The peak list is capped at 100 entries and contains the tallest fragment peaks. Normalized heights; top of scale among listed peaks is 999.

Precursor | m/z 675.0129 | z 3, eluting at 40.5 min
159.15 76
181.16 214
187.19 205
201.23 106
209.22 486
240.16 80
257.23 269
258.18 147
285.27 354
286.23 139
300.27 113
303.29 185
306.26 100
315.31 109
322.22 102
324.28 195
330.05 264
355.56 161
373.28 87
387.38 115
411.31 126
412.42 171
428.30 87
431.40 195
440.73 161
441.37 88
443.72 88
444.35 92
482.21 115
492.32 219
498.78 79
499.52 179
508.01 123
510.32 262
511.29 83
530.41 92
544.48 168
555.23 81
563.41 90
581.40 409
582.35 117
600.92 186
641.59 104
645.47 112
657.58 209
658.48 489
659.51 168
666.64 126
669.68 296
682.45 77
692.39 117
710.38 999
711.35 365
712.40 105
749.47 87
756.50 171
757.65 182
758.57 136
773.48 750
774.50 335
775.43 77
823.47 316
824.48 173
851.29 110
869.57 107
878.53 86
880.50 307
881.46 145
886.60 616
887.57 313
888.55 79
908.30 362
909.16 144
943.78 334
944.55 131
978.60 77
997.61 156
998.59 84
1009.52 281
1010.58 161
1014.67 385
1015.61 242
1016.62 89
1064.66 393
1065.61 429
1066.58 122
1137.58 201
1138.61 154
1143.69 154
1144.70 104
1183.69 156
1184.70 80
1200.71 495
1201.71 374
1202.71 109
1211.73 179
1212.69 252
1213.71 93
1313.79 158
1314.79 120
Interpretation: none found
Precursor neutral mass: 2022.017 Da

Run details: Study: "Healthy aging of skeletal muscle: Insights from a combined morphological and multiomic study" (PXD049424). In terms of species, the sample is from Homo sapiens. Cryosections lysed in SDS buffer with sonication, reduced (TCEP), alkylated (IAA), S-Trap trypsin digestion; nano-LC C18 120 min gradient, DIA acquisition on Orbitrap with iRT standards; MaxQuant library-based LFQ. Experimental condition: material: skeletal muscle biopsy; clinical group: healthy (no neuromuscular disorder); extract: whole tissue protein lysate, tryptic digest. The protease used was trypsin. Fragmentation was carried out by HCD, with Orbitrap Fusion Lumos as the instrument. Fragment m/z values are accurate only to about 0.5.